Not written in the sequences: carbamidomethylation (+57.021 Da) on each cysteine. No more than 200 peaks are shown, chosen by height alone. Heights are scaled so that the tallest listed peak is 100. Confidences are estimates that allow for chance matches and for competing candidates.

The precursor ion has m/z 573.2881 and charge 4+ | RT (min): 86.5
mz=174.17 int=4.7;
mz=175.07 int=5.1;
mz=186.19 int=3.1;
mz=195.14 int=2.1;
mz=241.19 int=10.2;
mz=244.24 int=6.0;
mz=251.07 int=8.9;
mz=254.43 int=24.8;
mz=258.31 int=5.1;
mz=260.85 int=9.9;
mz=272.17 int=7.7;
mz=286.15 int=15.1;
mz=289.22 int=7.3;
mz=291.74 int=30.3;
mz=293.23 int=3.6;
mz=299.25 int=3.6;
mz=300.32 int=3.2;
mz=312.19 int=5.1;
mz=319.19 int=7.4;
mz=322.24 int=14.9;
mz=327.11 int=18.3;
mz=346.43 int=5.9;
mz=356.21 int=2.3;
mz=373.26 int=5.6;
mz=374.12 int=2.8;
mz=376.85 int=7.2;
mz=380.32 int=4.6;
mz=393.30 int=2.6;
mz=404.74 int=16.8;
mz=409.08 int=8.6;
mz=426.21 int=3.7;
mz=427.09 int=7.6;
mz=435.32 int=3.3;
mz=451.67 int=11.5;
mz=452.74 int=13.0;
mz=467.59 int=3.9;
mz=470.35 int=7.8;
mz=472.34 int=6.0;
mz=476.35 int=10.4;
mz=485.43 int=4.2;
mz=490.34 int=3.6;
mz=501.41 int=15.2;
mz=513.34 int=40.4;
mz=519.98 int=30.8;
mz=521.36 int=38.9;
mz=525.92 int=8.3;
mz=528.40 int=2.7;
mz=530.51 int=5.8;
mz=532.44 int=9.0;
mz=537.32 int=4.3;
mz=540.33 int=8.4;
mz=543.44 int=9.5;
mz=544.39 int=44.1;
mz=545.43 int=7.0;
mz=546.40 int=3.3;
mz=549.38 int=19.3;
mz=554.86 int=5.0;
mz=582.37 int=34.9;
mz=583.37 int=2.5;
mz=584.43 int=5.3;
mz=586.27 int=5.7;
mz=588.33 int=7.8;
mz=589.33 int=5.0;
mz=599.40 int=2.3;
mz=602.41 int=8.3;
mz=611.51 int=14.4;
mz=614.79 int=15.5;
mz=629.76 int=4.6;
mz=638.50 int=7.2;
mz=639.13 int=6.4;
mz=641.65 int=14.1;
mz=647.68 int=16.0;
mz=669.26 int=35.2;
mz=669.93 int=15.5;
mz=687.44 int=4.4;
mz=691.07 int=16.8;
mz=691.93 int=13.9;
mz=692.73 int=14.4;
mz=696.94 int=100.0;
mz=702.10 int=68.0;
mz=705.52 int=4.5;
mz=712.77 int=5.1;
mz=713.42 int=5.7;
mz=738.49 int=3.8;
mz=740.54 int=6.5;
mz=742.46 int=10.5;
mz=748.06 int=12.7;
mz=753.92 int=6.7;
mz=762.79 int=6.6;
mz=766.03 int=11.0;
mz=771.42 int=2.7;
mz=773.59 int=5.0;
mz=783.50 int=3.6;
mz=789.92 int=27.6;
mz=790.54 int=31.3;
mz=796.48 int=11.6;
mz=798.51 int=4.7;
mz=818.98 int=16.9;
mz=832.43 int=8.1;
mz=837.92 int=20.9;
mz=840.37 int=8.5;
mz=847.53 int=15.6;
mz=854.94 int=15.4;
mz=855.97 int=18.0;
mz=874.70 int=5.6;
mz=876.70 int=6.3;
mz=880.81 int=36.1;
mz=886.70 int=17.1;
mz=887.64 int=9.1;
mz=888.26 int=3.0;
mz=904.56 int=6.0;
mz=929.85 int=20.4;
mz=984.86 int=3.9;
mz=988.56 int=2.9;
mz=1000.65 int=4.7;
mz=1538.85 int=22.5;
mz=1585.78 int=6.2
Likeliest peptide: WVM(ox)VPMM(ox)SLHHLTIPYFR
Match confidence: moderate
Lower-ranked matches: WVMVPM(ox)M(ox)SLHHLTIPYFR - very low; WVM(ox)VPM(ox)MSLHHLTIPYFR - very low
Same sequence; the site is what is uncertain.
Protein match: Alpha-1-antichymotrypsin (SERPINA3, P01011); Organism: Homo sapiens; Precursor neutral mass: 2289.123 Da
Fragment matches, taking the likeliest candidate: y1 175.07, b2 286.15, y4++ 291.74, y2 322.24, y3 485.43, b4 532.44, y4 582.37, y4 isotope 583.37, y16+++ 669.26, y11++ 692.73, y17+++ 702.10, b6-H2O 742.46, b12++ 748.06, y12++ 766.03, y6 796.48, b13++ 798.51, b14++ 854.94, y15++ 929.85

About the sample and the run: The origin of the sample is Homo sapiens. Conditions of this sample: material: blood plasma, immunodepleted of 14 abundant proteins. The proteins were cleaved with trypsin. MS instrument: LTQ Orbitrap Elite | fragmentation: CID. Low-resolution MS/MS; allow 0.5 m/z on fragment masses.